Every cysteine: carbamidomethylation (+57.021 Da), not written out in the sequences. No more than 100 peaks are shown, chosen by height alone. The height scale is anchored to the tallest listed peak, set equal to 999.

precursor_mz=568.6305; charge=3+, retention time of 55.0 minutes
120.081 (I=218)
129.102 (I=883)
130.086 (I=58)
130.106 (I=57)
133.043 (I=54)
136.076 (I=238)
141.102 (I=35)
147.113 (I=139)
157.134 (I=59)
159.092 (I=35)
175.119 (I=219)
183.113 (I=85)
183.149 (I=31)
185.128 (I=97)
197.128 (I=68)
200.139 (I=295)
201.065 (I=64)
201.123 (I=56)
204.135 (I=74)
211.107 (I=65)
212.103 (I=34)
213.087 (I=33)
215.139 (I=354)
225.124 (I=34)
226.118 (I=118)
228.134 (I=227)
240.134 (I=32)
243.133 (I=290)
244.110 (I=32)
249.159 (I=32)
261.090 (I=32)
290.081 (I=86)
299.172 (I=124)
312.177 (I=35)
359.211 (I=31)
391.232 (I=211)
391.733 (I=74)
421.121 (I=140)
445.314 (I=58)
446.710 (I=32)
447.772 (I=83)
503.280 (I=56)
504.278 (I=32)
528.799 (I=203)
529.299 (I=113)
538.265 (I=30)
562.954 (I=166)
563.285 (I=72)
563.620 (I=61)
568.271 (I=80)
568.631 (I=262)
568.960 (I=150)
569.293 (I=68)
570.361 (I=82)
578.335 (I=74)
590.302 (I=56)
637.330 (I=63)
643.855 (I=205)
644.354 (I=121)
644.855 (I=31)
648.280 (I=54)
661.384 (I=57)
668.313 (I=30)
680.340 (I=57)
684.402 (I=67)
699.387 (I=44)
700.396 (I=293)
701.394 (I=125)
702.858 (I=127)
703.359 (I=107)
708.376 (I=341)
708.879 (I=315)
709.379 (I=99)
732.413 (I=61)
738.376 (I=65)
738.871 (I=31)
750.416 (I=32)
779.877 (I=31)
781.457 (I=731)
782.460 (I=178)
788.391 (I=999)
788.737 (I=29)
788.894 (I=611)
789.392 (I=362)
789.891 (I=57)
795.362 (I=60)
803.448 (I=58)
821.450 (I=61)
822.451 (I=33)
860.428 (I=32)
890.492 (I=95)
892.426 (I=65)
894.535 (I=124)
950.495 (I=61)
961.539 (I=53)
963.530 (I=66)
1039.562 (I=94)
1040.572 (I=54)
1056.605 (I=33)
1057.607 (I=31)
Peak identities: 175.119 y1, 359.211 y5^2, 528.799 y8^2, 578.335 y9^2, 643.855 y10^2, 708.376 y11^2, 788.391 y12^2, 648.280 b5, 1039.562 y8-NH3, 779.877 y12-NH3^2, 562.954 prec-NH3^3, 568.631 prec^3, 421.121 internal CEM, 133.043 Imm-C(cam), 159.092 Imm-W, 529.299 y8^2 iso1, 563.285 prec-NH3^3 iso1, 563.620 prec-NH3^3 iso2, 568.960 prec^3 iso1, 569.293 prec^3 iso2, 644.354 y10^2 iso1, 644.855 y10^2 iso2, 708.879 y11^2 iso1, 709.379 y11^2 iso2, 788.894 y12^2 iso1, 789.392 y12^2 iso2, 789.891 y12^2 iso3, 1040.572 y8-NH3 iso1
Candidates, best first:
1. KCEMVPIEWVTRR, secure, 99%
PTMs: only the fixed ones; Elemental formula: C74H122N22O20S2; Calculated mass: 1702.8647 Da; Precursor error: +2.9 ppm; Matched intensity: 40%; Backbone bonds with an ion: 7 of 12; Source protein: PurE domain-containing protein (100122105, A0A7M7G957); Taxon: Nasonia vitripennis; Measured neutral mass: 1702.870 Da
Another precursor seems to contribute: EILPNGPIGVK (2+, m/z 568.84): 147.113 y1, 243.133 b2, 570.361 y6, 684.402 y7, 781.457 y8, 894.535 y9

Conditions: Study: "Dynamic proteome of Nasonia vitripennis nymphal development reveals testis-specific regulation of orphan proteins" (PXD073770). Origin (species): Nasonia vitripennis. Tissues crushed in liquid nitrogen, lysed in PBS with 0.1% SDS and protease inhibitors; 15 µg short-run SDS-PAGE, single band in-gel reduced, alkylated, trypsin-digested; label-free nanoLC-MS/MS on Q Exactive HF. Proteins were cut into peptides with trypsin. Mass spectrometer: Q Exactive HF.